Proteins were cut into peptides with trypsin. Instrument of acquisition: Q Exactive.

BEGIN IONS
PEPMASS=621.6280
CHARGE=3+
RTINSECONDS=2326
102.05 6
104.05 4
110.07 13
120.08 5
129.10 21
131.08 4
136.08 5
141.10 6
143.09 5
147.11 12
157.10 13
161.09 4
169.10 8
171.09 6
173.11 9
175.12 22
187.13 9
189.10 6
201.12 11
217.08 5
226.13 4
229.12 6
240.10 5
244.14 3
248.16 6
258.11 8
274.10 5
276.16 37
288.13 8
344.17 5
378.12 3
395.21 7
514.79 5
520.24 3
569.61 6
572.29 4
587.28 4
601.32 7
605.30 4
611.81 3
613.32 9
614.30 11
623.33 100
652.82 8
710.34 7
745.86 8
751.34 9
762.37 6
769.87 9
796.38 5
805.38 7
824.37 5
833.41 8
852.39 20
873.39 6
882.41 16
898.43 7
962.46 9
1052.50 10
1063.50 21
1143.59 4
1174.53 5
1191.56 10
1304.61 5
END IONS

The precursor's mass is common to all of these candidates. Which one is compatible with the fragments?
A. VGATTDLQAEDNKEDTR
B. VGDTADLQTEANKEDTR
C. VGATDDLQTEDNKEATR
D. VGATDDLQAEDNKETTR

Choice B (VGDTADLQTEANKEDTR).

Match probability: 99%
Annotated peaks:
| m/z | ion |
|---|---|
| 175.12 | y1 |
| 276.16 | y2 |
| 520.24 | y4 |
| 762.37 | y6 |
| 833.41 | y7 |
| 962.46 | y8 |
| 1063.50 | y9 |
| 1191.56 | y10 |
| 652.82 | y11 2+ |
| 710.34 | y12 2+ |
| 745.86 | y13 2+ |
| 796.38 | y14 2+ |
| 882.41 | y16 2+ |
| 157.10 | b2 |
| 1174.53 | y10-NH3 |
| 587.28 | y10-H2O 2+ |
| 873.39 | y16-H2O 2+ |
| 274.10 | GDT internal |
| 102.05 | Imm-E |